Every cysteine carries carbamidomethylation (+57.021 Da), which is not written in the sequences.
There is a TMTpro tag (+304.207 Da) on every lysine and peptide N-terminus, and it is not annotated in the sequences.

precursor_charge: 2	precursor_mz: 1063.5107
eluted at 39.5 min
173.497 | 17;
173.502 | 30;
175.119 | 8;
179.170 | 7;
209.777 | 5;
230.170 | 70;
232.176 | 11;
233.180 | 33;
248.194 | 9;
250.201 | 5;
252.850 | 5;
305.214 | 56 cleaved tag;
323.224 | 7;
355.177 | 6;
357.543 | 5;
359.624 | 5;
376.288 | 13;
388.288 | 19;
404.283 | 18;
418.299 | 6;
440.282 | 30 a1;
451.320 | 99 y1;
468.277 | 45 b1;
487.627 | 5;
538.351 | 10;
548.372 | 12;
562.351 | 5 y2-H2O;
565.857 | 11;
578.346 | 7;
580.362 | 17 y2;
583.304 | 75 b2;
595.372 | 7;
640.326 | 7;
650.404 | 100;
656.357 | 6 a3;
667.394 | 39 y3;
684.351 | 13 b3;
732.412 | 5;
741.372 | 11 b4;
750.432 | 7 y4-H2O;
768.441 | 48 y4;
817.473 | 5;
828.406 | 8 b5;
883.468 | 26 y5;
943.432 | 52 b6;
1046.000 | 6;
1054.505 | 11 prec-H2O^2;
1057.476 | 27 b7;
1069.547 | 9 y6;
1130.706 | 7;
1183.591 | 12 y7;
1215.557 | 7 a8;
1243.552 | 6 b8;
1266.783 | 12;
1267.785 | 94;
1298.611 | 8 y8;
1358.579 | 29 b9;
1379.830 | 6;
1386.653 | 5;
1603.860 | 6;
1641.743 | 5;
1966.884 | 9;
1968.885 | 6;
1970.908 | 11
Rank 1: YDTGSDNWDTSEK
Posterior probability: 0.99
Also possible: none found
Chemical formula: C79[13C]14H138N18[15N]4O34
Theoretical neutral mass: 2125.0097 Da
Precursor mass error: -1.3 ppm
Matched intensity: 51%
Bonds covered: 12 of 12
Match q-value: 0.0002
Protein match: Type II inositol 1,4,5-trisphosphate 5-phosphatase (Inpp5b, D4A2N2)
Position in protein: 587-599
Species: Rattus norvegicus
Observed mass: 2125.007 Da

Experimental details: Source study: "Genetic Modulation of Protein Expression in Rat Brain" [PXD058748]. Biological source: Rattus norvegicus. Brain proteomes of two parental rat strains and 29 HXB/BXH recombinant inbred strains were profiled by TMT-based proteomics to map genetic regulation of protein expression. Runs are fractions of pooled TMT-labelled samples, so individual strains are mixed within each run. Experimental condition: material: whole brain. Enzyme: trypsin. Fragmentation: HCD; instrument: Orbitrap Fusion.